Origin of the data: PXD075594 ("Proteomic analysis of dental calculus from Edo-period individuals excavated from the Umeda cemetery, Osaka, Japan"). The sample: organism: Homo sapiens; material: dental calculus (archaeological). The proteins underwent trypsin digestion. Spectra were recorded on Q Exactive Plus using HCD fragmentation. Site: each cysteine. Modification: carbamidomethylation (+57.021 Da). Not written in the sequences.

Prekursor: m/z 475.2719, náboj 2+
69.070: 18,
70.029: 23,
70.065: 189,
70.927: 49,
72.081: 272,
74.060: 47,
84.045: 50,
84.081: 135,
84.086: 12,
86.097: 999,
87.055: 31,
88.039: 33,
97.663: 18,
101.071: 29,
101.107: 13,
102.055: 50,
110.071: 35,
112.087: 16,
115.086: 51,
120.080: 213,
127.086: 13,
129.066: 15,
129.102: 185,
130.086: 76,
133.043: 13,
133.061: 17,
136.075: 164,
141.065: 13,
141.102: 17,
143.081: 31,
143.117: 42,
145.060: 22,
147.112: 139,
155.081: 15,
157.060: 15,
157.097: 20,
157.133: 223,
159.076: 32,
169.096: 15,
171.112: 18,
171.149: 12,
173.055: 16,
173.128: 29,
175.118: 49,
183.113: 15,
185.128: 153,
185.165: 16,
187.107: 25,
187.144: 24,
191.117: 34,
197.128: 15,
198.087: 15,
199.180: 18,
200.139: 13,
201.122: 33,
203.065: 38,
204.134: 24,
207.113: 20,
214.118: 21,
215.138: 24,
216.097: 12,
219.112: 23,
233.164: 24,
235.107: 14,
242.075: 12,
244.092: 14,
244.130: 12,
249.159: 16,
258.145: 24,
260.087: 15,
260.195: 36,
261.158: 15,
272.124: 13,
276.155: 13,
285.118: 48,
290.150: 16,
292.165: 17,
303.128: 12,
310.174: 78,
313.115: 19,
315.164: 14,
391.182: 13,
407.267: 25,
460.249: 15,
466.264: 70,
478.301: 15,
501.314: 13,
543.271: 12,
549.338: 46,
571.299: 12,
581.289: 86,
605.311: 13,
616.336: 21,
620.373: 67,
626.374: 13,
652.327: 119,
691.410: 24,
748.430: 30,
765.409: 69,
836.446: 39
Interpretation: LAIAN[Deamidated]GVYK
Estimated confidence: 0.99
PTMs: deamidation on N5
Formula: C44H72N10O13
Error: +1.3 ppm
Bonds covered: 7 of 8
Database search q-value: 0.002
Precursor neutral mass: 948.529 Da
Order not fixed by the main ion series: G6-V7
Labelled peaks:
  147.112 y1+ +K
  310.174 y2+ +Y
  466.264 y4+ +GV
  581.289 y5+ +N[Deamidated]
  652.327 y6+ +A
  765.409 y7+ +I
  836.446 y8+ +A
  185.128 b2+ +LA
  129.102 y1-H2O+
  130.086 y1-NH3+
  292.165 y2-H2O+
  157.133 a2+
  145.060 N[Deamidated]G-CO internal
  157.097 GV internal
  173.055 N[Deamidated]G internal
  244.092 AN[Deamidated]G internal
  272.124 N[Deamidated]GV internal
  72.081 imm(V)
  84.081 imm(K-NH3)
  86.097 imm(L/I)
  101.107 imm(K)
  136.075 imm(Y)